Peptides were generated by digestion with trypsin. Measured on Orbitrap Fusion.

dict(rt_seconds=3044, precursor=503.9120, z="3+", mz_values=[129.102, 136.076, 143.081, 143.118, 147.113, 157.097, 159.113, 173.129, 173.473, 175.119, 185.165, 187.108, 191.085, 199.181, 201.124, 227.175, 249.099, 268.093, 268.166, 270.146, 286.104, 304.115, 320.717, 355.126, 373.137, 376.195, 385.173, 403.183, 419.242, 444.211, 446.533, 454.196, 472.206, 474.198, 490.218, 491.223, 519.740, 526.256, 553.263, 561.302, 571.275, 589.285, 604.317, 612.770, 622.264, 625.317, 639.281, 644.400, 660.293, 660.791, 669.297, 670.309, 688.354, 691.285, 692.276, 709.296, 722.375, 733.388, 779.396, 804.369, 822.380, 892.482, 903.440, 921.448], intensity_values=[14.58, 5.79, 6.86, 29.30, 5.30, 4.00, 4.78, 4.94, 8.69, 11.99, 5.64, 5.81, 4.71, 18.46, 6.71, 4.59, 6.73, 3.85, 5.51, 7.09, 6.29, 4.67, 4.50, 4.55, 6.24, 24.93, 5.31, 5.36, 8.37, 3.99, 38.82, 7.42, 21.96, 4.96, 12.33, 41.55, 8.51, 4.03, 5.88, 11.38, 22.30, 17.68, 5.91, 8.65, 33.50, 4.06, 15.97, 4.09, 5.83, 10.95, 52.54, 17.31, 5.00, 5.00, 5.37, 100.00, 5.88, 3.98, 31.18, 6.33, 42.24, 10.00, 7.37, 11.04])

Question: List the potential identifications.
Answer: VSDTSVVLSMDNSR
Estimated confidence: 0.99

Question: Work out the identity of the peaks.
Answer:
175.12  y1
376.20  y3
491.22  y4
622.26  y5
709.30  y6
822.38  y7
921.45  y8
187.11  b2
403.18  b4
490.22  b5
589.29  b6
688.35  b7
474.20  y4-NH3
691.29  y6-H2O
692.28  y6-NH3
804.37  y7-H2O
903.44  y8-H2O
385.17  b4-H2O
472.21  b5-H2O
571.28  b6-H2O
159.11  a2
173.13  int(LS-CO)
201.12  int(LS)
286.10  int(SDT-H2O)
304.12  int(SDT)

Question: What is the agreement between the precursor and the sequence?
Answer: Calc. m/z 503.9120, error +0.1 ppm.

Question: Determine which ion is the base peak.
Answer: You are looking at y6 at m/z 709.296, which corresponds to the last 6 residues (SMDNSR), charge 1+.

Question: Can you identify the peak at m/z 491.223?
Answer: The m/z 491.223 peak is y4, meaning the last 4 residues (DNSR), charge 1+.